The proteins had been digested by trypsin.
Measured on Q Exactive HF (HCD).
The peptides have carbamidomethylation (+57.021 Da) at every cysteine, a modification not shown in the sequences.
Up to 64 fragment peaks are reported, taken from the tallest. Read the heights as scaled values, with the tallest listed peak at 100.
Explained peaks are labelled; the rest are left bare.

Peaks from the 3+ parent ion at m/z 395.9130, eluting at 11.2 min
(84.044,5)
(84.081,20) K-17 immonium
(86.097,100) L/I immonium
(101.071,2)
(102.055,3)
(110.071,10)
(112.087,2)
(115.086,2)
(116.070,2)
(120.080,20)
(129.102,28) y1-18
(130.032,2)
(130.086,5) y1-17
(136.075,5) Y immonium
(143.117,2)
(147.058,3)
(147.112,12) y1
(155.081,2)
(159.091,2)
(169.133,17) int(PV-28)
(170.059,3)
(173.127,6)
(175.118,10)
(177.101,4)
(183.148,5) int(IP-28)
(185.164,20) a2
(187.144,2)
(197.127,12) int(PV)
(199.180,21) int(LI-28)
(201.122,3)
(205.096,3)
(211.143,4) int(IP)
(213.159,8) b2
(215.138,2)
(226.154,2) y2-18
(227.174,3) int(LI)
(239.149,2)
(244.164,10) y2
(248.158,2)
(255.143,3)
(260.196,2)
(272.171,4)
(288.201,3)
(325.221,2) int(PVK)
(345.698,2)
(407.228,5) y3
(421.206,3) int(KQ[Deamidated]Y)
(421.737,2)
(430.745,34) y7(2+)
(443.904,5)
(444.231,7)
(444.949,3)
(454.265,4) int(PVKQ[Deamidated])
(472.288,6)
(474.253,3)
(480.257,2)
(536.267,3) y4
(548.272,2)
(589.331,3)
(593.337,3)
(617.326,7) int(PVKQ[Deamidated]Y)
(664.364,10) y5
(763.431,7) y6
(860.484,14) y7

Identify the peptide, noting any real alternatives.
#1 VLIPVKQ[Deamidated]YPK, confident, 99%

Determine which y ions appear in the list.
y1, y2, y3, y4, y5, y6 and y7.

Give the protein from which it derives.
KH domain-containing, RNA-binding, signal transduction-associated protein 1 (KHDRBS1, Q07666), residues 160 to 169; the same sequence is also encoded elsewhere (other genes: 1).